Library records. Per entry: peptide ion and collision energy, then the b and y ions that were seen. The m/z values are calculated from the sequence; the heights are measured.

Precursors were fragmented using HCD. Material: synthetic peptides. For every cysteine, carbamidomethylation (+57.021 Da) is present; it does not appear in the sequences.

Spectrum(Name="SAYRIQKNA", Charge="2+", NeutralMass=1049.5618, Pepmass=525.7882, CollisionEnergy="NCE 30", ms2=[
    (159.076, 23, "b2"),
    (204.098, 44, "y2"),
    (332.193, 22, "y3"),
    (424.243, 12, "b7^2"),
    (446.754, 12, "y7^2"),
    (460.251, 5, "y4"),
    (478.241, 17, "b4"),
    (481.264, 100, "b8^2"),
    (591.325, 14, "b5"),
    (719.383, 70, "b6"),
    (729.437, 5, "y6"),
    (847.478, 90, "b7"),
    (892.500, 14, "y7")
])

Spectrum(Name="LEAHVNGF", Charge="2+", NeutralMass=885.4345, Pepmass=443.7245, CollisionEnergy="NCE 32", ms2=[
    (166.086, 100, "y1"),
    (223.108, 23, "y2"),
    (243.134, 17, "b2"),
    (337.151, 3, "y3"),
    (451.230, 26, "b4"),
    (550.298, 13, "b5"),
    (573.278, 7, "y5"),
    (644.315, 17, "y6"),
    (664.341, 8, "b6"),
    (721.363, 12, "b7"),
    (773.358, 16, "y7")
])

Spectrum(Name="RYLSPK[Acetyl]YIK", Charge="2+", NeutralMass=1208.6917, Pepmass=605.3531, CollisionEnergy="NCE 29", ms2=[
    (147.113, 47, "y1"),
    (260.197, 36, "y2"),
    (394.227, 47, "b6^2"),
    (423.260, 18, "y3"),
    (433.256, 5, "b3"),
    (475.758, 16, "b7^2"),
    (520.288, 19, "b4"),
    (532.300, 4, "b8^2"),
    (593.366, 2, "y4"),
    (617.341, 3, "b5"),
    (690.419, 11, "y5"),
    (777.451, 6, "y6"),
    (787.446, 85, "b6"),
    (890.535, 4, "y7"),
    (950.509, 100, "b7"),
    (1053.598, 9, "y8"),
    (1063.594, 47, "b8")
])

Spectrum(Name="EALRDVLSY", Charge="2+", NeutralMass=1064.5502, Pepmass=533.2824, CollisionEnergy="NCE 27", ms2=[
    (182.081, 72, "y1"),
    (201.087, 3, "b2"),
    (269.113, 94, "y2"),
    (342.687, 4, "b6^2"),
    (382.197, 3, "y3"),
    (399.229, 3, "b7^2"),
    (442.745, 4, "b8^2"),
    (470.272, 2, "b4"),
    (585.299, 5, "b5"),
    (684.367, 33, "b6"),
    (752.394, 4, "y6"),
    (797.452, 100, "b7"),
    (865.478, 7, "y7"),
    (884.484, 49, "b8"),
    (936.515, 1, "y8")
])

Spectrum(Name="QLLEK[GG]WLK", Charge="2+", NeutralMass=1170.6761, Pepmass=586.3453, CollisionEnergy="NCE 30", ms2=[
    (147.113, 100, "y1"),
    (242.150, 18, "b2"),
    (260.197, 16, "y2"),
    (355.234, 6, "b3"),
    (446.276, 26, "y3"),
    (465.774, 19, "y6^2"),
    (688.414, 37, "y4"),
    (817.457, 55, "y5"),
    (930.541, 74, "y6"),
    (1025.578, 3, "b7"),
    (1043.625, 8, "y7")
])

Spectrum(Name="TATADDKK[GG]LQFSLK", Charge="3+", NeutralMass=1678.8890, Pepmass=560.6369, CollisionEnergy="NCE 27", ms2=[
    (147.113, 2, "y1"),
    (173.092, 22, "b2"),
    (260.197, 1, "y2"),
    (274.140, 3, "b3"),
    (347.229, 2, "y3"),
    (494.297, 3, "y4"),
    (553.340, 3, "y8^2"),
    (610.854, 7, "y9^2"),
    (622.356, 3, "y5"),
    (668.367, 14, "y10^2"),
    (703.886, 23, "y11^2"),
    (735.440, 3, "y6"),
    (754.409, 100, "y12^2"),
    (789.928, 14, "y13^2"),
    (977.578, 2, "y7")
])

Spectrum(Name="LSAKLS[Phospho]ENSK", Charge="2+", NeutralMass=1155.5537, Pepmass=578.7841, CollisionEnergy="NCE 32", ms2=[
    (147.113, 43, "y1"),
    (201.123, 47, "b2"),
    (234.145, 43, "y2"),
    (348.188, 25, "y3"),
    (400.255, 22, "b4"),
    (443.208, 23, "y7^2"),
    (477.230, 23, "y4"),
    (478.726, 54, "y8^2"),
    (513.340, 20, "b5"),
    (522.242, 100, "y9^2"),
    (644.229, 28, "y5"),
    (757.313, 14, "y6"),
    (885.408, 20, "y7"),
    (923.423, 5, "b8"),
    (956.445, 29, "y8"),
    (1010.455, 5, "b9"),
    (1043.477, 18, "y9")
])

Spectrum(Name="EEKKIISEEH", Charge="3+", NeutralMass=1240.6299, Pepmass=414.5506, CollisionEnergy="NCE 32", ms2=[
    (156.077, 100, "y1"),
    (251.101, 4, "y4^2"),
    (259.092, 5, "b2"),
    (285.119, 34, "y2"),
    (307.643, 2, "y5^2"),
    (414.162, 12, "y3"),
    (428.232, 2, "y7^2"),
    (479.266, 10, "b8^2"),
    (501.194, 90, "y4"),
    (515.282, 3, "b4"),
    (614.278, 22, "y5"),
    (628.366, 4, "b5"),
    (855.457, 3, "y7")
])

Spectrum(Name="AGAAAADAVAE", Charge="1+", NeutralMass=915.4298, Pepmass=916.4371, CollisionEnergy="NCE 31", ms2=[
    (129.066, 7, "b2"),
    (200.103, 24, "b3"),
    (219.098, 7, "y2"),
    (271.140, 58, "b4"),
    (342.177, 100, "b5"),
    (413.214, 50, "b6"),
    (528.241, 82, "b7"),
    (599.278, 90, "b8"),
    (698.347, 35, "b9")
])

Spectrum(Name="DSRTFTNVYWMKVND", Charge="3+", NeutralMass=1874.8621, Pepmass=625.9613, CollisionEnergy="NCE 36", ms2=[
    (134.045, 8, "y1"),
    (203.066, 2, "b2"),
    (248.088, 10, "y2"),
    (347.156, 6, "y3"),
    (354.669, 4, "b6^2"),
    (359.167, 5, "b3"),
    (411.691, 5, "b7^2"),
    (460.215, 3, "b4"),
    (461.225, 6, "b8^2"),
    (475.251, 33, "y4"),
    (606.292, 35, "y5"),
    (607.283, 21, "b5"),
    (635.796, 2, "b10^2"),
    (708.331, 25, "b6"),
    (792.371, 22, "y6"),
    (822.374, 100, "b7"),
    (921.442, 37, "b8"),
    (955.434, 7, "y7"),
    (1084.506, 11, "b9"),
    (1270.585, 2, "b10")
])

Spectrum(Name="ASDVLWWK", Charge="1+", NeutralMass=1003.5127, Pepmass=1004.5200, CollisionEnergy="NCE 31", ms2=[
    (147.113, 4, "y1"),
    (274.103, 17, "b3"),
    (333.192, 58, "y2"),
    (373.172, 59, "b4"),
    (486.256, 87, "b5"),
    (519.271, 100, "y3"),
    (632.355, 35, "y4"),
    (672.335, 81, "b6"),
    (731.424, 26, "y5"),
    (858.414, 37, "b7")
])